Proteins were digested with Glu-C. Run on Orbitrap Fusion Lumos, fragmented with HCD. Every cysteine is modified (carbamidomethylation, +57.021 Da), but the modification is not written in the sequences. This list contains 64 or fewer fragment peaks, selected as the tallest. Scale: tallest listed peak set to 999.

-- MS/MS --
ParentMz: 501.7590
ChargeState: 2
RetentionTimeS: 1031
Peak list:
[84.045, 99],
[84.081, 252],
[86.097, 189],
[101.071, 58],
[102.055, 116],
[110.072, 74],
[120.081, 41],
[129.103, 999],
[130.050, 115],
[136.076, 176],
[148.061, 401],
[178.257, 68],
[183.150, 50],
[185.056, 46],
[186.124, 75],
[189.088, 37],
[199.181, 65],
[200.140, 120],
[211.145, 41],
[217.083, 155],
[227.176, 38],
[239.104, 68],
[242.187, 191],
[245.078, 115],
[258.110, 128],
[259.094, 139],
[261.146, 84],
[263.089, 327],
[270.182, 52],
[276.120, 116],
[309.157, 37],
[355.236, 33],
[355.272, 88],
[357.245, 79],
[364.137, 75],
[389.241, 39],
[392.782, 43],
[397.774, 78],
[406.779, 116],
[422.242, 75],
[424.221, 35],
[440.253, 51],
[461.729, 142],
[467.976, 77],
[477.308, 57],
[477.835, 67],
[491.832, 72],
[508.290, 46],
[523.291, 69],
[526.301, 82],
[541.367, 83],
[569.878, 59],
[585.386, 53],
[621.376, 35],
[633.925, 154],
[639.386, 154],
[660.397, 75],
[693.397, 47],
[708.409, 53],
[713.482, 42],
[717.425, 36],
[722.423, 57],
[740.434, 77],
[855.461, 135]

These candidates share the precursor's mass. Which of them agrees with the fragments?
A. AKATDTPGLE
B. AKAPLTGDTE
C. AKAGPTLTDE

C, sequence AKAGPTLTDE. The b and y ions that match come to 4 for A, 5 for B and 8 for C.

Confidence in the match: confident
Peaks accounted for: imm E-H2O 84.045, imm K-NH3 84.081, imm L/I 86.097, imm E 102.055, y1-H2O+ 130.050, y1+ 148.061, b2+ 200.140, y2-H2O+ 245.078, y2+ 263.089, y3+ 364.137, b6-H2O+ 508.290, b6+ 526.301, b7-H2O+ 621.376, b7+ 639.386, b8-H2O+ 722.423, b8+ 740.434, b9+ 855.461